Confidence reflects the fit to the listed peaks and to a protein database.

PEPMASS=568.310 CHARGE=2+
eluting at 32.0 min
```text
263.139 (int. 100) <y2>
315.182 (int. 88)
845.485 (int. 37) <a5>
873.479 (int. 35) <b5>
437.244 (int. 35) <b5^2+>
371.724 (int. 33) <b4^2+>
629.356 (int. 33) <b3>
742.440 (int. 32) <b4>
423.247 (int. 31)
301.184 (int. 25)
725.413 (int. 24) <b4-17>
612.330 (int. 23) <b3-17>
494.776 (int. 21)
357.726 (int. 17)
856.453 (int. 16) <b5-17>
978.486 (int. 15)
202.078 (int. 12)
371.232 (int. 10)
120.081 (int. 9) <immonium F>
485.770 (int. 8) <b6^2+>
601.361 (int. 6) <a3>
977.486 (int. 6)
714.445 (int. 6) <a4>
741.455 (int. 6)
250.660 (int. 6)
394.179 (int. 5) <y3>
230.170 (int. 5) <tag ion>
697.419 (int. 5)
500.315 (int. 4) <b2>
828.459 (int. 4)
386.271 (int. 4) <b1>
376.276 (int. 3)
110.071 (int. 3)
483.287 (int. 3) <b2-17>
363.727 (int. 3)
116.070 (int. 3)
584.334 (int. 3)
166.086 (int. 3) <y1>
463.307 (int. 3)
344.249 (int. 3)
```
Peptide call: (tmt)-RNEIMPF
Est. probability: 99%
PTMs: a TMT 6/10/11-plex tag on the N-terminus
Observed mass: 1134.605 Da

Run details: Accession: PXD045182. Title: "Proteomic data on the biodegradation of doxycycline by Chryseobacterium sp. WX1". Species sampled: Chryseobacterium sp. P567. Experimental condition: strain: WX1; material: cells; time: 24 h; medium: doxycycline degradation medium. Protein digestion was performed with trypsin. The instrument in this experiment was Orbitrap Exploris 480; ions were fragmented by HCD.